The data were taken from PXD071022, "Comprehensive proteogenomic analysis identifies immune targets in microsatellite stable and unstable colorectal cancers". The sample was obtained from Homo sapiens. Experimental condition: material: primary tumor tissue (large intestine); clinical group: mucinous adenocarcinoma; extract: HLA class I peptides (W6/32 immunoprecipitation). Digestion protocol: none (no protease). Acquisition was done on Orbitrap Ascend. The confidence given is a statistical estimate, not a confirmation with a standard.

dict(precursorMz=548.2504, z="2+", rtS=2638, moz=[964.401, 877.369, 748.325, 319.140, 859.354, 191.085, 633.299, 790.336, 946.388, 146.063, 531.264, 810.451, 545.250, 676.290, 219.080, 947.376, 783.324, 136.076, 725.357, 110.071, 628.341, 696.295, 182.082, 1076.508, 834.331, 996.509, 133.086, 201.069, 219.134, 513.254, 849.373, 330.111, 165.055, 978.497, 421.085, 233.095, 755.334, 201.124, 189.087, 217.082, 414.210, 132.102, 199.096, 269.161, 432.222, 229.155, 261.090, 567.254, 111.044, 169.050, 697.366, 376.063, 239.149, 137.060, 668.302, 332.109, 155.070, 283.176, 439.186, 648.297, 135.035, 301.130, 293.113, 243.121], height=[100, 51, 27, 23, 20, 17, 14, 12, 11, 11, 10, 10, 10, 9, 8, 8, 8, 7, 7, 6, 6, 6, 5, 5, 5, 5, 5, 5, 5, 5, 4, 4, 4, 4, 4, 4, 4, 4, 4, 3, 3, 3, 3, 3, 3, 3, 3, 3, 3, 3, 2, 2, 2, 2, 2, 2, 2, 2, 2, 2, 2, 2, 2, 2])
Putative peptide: REQMMNSSI [secure, 99%]
Precursor mass error: +1.3 ppm | Cleavages seen: 6 of 8 | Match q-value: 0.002 | Taxon: Homo sapiens | Precursor neutral mass: 1094.486 Da | Order taken from the database: R1-Q3
Fragment matches:
ion	m/z
y1	132.102
y2	219.134
b3	414.210
b4	545.250
b5	676.290
b6	790.336
b7	877.369
b7^2+	439.186
b8	964.401
y2-18	201.124
b7-18	859.354
b8-18	946.388
b8-17	947.376
a5	648.297
a7	849.373